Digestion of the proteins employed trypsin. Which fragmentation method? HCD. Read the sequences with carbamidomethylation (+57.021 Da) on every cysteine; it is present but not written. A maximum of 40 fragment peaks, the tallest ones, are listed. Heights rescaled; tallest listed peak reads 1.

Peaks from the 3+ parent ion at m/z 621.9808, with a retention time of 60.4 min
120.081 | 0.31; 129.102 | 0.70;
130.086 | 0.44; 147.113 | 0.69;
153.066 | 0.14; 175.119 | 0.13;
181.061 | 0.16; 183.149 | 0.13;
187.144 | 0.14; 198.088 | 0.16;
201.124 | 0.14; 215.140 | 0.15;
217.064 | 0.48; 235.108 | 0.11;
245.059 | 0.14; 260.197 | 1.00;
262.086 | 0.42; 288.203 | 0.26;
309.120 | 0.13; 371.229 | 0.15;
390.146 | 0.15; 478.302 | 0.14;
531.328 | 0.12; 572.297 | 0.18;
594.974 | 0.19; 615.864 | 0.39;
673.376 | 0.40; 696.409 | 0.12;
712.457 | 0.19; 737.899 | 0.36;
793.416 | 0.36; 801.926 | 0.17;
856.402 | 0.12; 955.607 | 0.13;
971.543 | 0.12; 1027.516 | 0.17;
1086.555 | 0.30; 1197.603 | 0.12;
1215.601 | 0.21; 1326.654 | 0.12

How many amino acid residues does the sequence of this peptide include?
Length: 15 residues.

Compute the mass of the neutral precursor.
With 1.00728 as the proton mass, (m/z − 1.00728) × 3 = 1862.921 Da.

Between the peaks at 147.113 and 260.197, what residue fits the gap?
The interval measures 113.084 and matches leucine or isoleucine (L/I), residue mass 113.084.

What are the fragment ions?
147.113 -> y1 +K | 260.197 -> y2 +L | 712.457 -> y6 | 478.302 -> y8^2+ +SR | 615.864 -> y10^2+ +FQ | 673.376 -> y11^2+ +D | 737.899 -> y12^2+ +E | 801.926 -> y13^2+ +Q | 262.086 -> b2 +M[Oxidation]N | 390.146 -> b3 +Q | 129.102 -> y1-H2O | 130.086 -> y1-NH3 | 371.229 -> y3-H2O | 793.416 -> y13-NH3^2+ | 198.088 -> b2-CH4SO | 245.059 -> b2-NH3 | 120.081 -> imm. F

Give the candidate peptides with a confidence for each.
M[Oxidation]NQEDFQSRPILELK (very strong)

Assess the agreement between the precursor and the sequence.
By calculation the m/z is 621.9805, which means an error of +0.5 ppm.

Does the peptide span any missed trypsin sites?
Zero missed sites.

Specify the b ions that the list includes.
b2 and b3.